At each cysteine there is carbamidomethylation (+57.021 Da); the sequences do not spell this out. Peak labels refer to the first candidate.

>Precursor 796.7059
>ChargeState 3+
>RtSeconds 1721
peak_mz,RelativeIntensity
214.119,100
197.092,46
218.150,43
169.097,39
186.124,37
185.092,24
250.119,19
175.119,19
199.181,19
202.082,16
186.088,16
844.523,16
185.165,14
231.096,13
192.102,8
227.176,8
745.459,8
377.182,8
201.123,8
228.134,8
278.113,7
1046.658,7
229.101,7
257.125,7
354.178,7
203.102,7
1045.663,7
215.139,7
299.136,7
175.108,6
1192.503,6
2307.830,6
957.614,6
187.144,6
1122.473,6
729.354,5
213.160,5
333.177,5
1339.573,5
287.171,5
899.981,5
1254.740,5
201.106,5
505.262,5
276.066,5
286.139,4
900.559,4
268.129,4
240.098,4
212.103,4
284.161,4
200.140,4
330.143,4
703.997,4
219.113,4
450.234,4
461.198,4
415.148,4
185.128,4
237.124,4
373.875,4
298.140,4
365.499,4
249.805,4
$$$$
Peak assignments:
218.150,y2
333.177,y3
505.262,y5
729.354,y7
1192.503,y11
1339.573,y12
214.119,b2
377.182,b3
200.140,y2-H2O
201.123,y2-NH3
197.092,b2-NH3
461.198,b4-NH3
186.124,a2
257.125,int(NAA)
Possible sequences:
  VNYTTTLNAAFATCMSHTADAK (good, 90%)
Elemental formula: C101H158N28O35S2
Error: +3.0 ppm
Bonds covered: 8 of 21
Source protein: Carbamoyl phosphate synthase large chain (carB, A0AAW4AVH4)
Organism: Vibrio anguillarum
Measured neutral mass: 2387.096 Da
Order not fixed by the main ion series: V1-N2, T4-A10, A12-M15, S16-H17, T18-A19, A21-K22
Probably mixed in: TGKYDAIVSLGTVIR, charge 2, m/z 796.95; its peaks: y1 175.119, b3 287.171, b4 450.234, y7 745.459, y8 844.523, y9 957.614

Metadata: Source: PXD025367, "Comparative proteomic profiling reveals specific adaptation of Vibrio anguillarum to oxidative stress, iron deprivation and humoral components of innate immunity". Sampled organism(s): Vibrio anguillarum. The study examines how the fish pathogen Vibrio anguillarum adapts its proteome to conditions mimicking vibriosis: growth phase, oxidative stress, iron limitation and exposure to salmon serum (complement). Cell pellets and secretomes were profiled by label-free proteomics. Cultures in LB with 2% salt (LBs20) at 25°C harvested at several OD600 values or grown in M9va with salmon serum; pellet and secretome separated, bead homogenization, TCA precipitation, trypsin digestion, nanoLC-MS/MS on Ultimate 3000 with Q Exactive. Protease used: trypsin. Spectra were recorded on Q Exactive using HCD fragmentation.